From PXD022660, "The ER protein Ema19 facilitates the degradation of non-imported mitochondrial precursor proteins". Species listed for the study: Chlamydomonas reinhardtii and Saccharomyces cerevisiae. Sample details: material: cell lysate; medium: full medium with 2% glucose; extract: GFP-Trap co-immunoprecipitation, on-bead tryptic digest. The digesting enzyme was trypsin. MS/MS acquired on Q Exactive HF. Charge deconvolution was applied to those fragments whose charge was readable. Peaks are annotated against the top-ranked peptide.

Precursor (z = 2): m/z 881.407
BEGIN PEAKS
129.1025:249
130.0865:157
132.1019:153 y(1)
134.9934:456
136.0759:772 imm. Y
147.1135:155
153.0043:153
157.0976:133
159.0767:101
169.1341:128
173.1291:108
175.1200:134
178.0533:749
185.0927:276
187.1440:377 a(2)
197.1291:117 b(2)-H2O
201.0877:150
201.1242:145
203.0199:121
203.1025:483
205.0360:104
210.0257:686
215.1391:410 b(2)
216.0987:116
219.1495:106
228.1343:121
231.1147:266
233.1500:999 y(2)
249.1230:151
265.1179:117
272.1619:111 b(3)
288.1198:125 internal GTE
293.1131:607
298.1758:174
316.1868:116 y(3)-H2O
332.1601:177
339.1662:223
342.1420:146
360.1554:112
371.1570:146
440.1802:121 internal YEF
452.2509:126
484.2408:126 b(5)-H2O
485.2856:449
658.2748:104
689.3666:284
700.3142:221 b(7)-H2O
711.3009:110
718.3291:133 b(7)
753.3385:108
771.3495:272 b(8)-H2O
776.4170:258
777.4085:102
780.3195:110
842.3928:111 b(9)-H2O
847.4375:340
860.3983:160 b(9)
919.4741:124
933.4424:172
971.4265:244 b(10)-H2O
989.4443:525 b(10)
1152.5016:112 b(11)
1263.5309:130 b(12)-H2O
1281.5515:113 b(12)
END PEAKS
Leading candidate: LTGTESEAAEYEFTTL (confidence 0.99)
Modifications: none
Chemical formula: C77H116N16O31
Theoretical neutral mass: 1760.7992 Da
Intensity explained: 37%
Stretches of unproven order: L1-T2, T4-E7, F13-T14